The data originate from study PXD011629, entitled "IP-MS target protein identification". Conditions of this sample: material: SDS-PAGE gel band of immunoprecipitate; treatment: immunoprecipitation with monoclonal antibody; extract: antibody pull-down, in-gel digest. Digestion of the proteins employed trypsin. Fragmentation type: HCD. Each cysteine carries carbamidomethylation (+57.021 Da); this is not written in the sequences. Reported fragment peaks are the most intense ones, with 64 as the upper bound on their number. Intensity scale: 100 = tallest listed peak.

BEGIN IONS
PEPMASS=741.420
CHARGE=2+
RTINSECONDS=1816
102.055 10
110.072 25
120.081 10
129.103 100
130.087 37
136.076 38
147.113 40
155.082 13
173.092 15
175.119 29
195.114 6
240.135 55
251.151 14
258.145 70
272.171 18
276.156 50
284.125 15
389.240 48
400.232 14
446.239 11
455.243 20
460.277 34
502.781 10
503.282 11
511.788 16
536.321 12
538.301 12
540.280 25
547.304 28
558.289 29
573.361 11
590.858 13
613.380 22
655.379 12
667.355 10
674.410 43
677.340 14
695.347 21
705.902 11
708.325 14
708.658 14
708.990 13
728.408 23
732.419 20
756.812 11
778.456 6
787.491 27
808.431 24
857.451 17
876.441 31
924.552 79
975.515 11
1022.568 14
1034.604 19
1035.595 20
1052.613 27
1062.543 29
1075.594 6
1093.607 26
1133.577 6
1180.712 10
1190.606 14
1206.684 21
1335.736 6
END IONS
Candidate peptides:
1. ATEKQHITLALEK - confident
Chemical formula: C65H112N18O21; Calculated mass: 1480.8249 Da; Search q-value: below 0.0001; From protein: MICOS complex subunit MIC60 (IMMT, Q16891); Position in protein: 424-436; Organism: Homo sapiens; Neutral mass: 1480.825 Da; Order not fixed by the main ion series: none
Fragment ions: Imm-E 102.06, Imm-H 110.07, y_1-H2O 129.10, y_1-NH3 130.09, y_1 147.11, b_2-H2O 155.08, b_2 173.09, int. HI 251.15, y_2-H2O 258.15, y_2 276.16, b_3-H2O 284.13, y_3 389.24, b_8-H2O²⁺ 446.24, b_8²⁺ 455.24, y_4 460.28, b_9-H2O²⁺ 502.78, b_9-H2O²⁺ 13C 503.28, b_9²⁺ 511.79, b_10-H2O²⁺ 538.30, b_5-H2O 540.28, b_10²⁺ 547.30, b_5 558.29, y_5 573.36, y_10²⁺ 590.86, y_11²⁺ 655.38, a_6 667.36, y_6 674.41, b_6-H2O 677.34, b_6 695.35, y_12²⁺ 705.90, p-H2O²⁺ 732.42, y_7 787.49, b_7 808.43, y_8 924.55, b_9 1022.57, y_9-H2O 1034.60, y_9-NH3 1035.60, y_9 1052.61, b_10-H2O 1075.59, b_10 1093.61, y_10 1180.71, b_11 1206.68, b_12 1335.74